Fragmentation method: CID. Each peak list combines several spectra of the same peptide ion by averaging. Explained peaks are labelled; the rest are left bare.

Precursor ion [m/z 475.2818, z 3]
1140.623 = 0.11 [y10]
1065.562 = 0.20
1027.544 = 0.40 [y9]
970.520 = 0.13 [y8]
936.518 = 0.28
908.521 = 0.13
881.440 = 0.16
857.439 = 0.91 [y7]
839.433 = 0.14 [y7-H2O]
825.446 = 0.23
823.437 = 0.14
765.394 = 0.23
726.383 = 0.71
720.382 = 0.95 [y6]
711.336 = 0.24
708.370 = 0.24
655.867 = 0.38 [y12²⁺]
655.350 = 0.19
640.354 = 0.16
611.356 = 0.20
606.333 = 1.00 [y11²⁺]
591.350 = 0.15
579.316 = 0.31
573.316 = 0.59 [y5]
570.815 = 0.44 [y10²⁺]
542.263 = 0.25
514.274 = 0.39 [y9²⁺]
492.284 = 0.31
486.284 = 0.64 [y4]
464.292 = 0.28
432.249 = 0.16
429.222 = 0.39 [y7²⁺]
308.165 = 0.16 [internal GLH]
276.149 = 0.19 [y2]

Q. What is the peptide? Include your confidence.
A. {"LVALGLHFSPLEK": 0.99}

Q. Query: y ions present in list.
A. y2, y4, y5, y6, y7, y8, y9, y10, y11 and y12.

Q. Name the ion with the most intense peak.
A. Identity of m/z 606.333: y11²⁺ - the last 11 residues (ALGLHFSPLEK), charge 2+.